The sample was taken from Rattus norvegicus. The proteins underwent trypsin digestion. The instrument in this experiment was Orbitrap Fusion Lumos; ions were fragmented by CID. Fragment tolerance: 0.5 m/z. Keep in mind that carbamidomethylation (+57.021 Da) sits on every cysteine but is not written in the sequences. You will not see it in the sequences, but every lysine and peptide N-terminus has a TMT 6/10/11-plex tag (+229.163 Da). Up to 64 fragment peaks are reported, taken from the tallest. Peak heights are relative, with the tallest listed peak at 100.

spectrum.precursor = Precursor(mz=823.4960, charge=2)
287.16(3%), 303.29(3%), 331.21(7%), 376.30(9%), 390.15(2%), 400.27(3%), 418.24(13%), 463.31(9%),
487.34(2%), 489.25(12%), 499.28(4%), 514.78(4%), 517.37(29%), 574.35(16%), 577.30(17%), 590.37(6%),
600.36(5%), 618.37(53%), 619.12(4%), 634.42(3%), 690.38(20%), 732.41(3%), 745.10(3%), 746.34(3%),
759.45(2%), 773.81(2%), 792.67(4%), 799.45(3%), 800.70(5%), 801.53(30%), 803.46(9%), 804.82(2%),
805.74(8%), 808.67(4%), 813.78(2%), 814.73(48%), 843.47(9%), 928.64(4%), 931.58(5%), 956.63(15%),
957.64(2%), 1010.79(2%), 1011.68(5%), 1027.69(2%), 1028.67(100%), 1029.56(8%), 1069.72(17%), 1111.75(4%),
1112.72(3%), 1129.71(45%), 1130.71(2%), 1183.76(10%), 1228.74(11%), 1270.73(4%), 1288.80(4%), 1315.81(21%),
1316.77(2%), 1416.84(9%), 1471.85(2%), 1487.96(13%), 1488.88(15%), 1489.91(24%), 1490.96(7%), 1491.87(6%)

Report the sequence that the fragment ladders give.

Precursor (2+) at m/z 823.4960: neutral mass 1644.977 Da.

Starting from water plus a proton (19.018), the y series reads from the C-terminus:
y1 376.30: +357.28 = K(+229.16)
y2 463.31: +87.01 = S
y3 577.30: +113.99 = N
y4 690.38: +113.08 = L/I
y5 803.46: +113.08 = L/I
y6 931.58: +128.12 = Q
y7 1028.67: +97.09 = P
y8 1129.71: +101.04 = T
y9 1228.74: +99.03 = V
y10 1315.81: +87.07 = S
Taking the last y ion from MH+ leaves 330.17 = T with the terminal +229.16

b series (read from the N-terminus; start 1.007, a proton):
b1 331.21: +330.20 = T with the terminal +229.16
b2 418.24: +87.03 = S
b3 517.37: +99.13 = V
b4 618.37: +101.00 = T
b6 843.47: +225.10 = a mass that would fit P + Q
b7 956.63: +113.16 = L/I
b8 1069.72: +113.09 = L/I
b9 1183.76: +114.04 = N
b10 1270.73: +86.97 = S
From the final b ion to the full peptide (MH+, water subtracted): 357.24 = K(+229.16)

Spectrum assigned to TSVTPQIINSK (calc. 1644.982 Da). The masses do not tell L from I, so that choice is not read from the ladders.

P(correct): 99%
Peak identities:
ion	m/z
y7	1028.67
b4	618.37
precursor-H2O^2+	814.73
y8	1129.71
b3	517.37
y10	1315.81
y4	690.38
b8	1069.72
y3	577.30
b7	956.63
b2	418.24
a3	489.25
y9	1228.74
b9	1183.76
b6	843.47
y2	463.31
y5	803.46
y1	376.30
y7 13C	1029.56
b1	331.21
a4	590.37
y6	931.58
b4-H2O	600.36
y7-NH3	1011.68
y8-H2O	1111.75
b3-H2O	499.28
a7	928.64
y7^2+	514.78
b10	1270.73
b2-H2O	400.27
a1	303.29
y8 13C	1130.71
y10 13C	1316.77
b7 13C	957.64